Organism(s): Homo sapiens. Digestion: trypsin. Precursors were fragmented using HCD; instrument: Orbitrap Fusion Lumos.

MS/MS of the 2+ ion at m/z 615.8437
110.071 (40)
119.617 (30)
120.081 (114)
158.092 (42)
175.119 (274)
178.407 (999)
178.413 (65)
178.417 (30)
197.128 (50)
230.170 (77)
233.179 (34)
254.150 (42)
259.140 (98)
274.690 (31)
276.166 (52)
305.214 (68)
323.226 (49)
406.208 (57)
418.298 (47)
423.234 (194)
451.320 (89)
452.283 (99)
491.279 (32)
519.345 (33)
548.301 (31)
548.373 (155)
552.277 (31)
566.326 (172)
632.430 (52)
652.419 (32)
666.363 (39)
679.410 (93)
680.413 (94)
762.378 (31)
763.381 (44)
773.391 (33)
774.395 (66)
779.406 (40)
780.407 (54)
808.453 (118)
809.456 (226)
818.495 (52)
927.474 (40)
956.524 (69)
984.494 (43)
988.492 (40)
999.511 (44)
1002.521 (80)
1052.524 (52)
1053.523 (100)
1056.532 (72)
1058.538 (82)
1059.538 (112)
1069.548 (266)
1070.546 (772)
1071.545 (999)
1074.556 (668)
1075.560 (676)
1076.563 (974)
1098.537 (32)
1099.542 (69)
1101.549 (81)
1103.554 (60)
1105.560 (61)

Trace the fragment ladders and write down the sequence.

Charge 2+ and m/z 615.8437 put the neutral mass of the precursor at 1229.673 Da.

In the y series, reading runs from the C-terminus and begins at water plus a proton (19.018):
y1 175.119: +156.101 = R
y2 276.166: +101.047 = T
y3 423.234: +147.068 = F
y4 552.277: +129.043 = E
y6 779.406: +227.129 = perhaps A + R, or L/I + N, or Q + V (order unknown)
Step from the last y ion to MH+: 451.27 = F with the terminal +304.21

With a proton (1.007) as the starting point, the b ladder from the N-terminus reads:
b1 452.283: +451.276 = F with the terminal +304.21
b2 566.326: +114.043 = N
b3 679.410: +113.084 = L/I
b4 808.453: +129.043 = E
Remainder from the last b ion to MH+ minus water: 404.22 = an open gap

Spectrum assigned to (+304.21)-FNIEFTR (calc. 1229.673 Da). The steps do not tell L from I, so the letters chosen there are not shown by the ladders.

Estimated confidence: very strong
Ions assigned:
y1	175.119
y3	423.234
b2	566.326
b4	808.453
immonium F	120.081
b1	452.283
y2-NH3	259.140
b3	679.410
intact tag	305.214
y3-NH3	406.208
y2	276.166
y1-NH3	158.092
y6	779.406
y6-NH3	762.378
y4	552.277